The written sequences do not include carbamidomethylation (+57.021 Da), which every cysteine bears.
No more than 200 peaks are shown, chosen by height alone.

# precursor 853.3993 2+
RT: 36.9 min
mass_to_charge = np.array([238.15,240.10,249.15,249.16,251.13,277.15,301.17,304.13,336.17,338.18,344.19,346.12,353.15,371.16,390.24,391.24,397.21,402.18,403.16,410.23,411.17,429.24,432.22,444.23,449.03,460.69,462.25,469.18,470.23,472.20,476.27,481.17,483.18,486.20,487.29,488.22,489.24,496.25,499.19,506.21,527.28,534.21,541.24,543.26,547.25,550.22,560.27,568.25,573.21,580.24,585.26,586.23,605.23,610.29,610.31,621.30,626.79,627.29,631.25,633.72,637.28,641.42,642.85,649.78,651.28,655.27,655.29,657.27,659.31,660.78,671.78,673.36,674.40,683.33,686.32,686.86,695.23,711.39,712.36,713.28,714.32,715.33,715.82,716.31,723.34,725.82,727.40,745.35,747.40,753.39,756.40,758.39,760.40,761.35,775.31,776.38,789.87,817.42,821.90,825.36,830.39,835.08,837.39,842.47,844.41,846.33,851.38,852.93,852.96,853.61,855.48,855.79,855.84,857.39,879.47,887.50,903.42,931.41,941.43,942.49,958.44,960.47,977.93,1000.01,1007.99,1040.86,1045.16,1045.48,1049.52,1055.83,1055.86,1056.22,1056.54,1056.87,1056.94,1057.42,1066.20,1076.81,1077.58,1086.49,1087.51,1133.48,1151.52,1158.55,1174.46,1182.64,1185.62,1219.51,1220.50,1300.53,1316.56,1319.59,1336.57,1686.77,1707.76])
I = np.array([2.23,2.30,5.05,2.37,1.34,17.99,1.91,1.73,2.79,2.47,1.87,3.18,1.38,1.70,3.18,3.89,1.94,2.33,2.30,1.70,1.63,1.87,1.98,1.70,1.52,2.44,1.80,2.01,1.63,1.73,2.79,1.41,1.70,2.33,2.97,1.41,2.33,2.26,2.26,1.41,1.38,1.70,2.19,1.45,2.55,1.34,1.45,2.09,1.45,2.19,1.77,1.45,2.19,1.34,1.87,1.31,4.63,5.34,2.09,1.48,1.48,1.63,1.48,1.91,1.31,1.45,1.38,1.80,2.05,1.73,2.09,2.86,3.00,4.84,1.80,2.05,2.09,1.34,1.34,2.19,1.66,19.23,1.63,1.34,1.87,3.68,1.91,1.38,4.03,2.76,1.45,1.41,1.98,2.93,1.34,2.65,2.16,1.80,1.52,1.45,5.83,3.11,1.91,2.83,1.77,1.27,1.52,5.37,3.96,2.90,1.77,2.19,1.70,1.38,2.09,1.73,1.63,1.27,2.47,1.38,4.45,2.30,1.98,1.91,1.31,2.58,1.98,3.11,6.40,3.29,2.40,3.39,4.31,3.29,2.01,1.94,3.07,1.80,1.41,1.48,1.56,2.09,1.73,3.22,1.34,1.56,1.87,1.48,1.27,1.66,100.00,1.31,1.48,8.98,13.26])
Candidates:
1. YLLPGESYQDM[Oxidation]FAR - strong
Share of listed intensity explained: 34%; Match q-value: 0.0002; Protein: Ribonucleoside-diphosphate reductase (CCNA_03607, A0A0H3CC10); Residues: 58-71; Organism: Caulobacter vibrioides; Order not fixed by the main ion series: Y1-L2, G5-E6, Y8-Q9, D10-R14
Annotated peaks:
1316.56,y11
715.33,y12++
277.15,b2
683.33,y12-CH4SO++
390.24,b3
487.29,b4
673.36,b6
249.16,a2
760.40,b7
397.21,int. LPGE
649.78,y11-H2O++
371.16,int. PGES
637.28,y5-H2O
1219.51,y10
481.17,int. DM[Oxidation]FA
655.29,y5

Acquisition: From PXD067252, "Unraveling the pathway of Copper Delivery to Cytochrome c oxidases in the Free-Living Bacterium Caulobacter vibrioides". The biological source of the sample is Caulobacter vibrioides NA1000. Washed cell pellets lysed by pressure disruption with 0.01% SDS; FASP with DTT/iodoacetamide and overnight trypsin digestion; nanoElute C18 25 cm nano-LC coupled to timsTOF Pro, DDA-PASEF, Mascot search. Conditions of this sample: strain: NA1000; material: whole cells. Digestion: trypsin. The mass spectrometer was timsTOF Pro.